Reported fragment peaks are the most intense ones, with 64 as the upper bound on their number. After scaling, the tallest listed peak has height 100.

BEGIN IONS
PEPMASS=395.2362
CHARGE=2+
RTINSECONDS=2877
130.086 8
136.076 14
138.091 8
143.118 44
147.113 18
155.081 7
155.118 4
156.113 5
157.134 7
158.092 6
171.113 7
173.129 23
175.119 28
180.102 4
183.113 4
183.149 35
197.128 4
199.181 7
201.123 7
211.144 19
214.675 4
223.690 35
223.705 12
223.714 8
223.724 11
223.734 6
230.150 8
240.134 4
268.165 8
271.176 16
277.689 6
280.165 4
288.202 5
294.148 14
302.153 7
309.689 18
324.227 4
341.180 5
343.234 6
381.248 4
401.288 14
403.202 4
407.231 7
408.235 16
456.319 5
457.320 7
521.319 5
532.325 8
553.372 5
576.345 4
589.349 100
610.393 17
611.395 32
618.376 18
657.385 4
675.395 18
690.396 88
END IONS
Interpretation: VTGMILR [99%]
Modified residues: none
Chemical formula: C34H64N10O9S
Precursor error: +0.0 ppm
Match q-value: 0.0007
Protein match: Proline iminopeptidase (KK1_029851, A0A151S112)
Location: 217-223
Order taken from the database: none
Fragment assignments: 158.09: y1-NH3 | 173.13: a2 | 175.12: y1 | 183.11: b2-H2O | 201.12: b2 | 230.15: a3 | 240.13: b3-H2O | 271.18: y2-NH3 | 288.20: y2 | 302.15: int(GMI) | 401.29: y3 | 403.20: int(TGMI) | 532.33: y4 | 589.35: y5 | 690.40: y6

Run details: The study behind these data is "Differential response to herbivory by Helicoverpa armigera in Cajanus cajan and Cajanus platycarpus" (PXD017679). Sample: Cajanus cajan. Recorded for this sample: material: leaf. Digestion: trypsin. Source instrument: Q Exactive HF.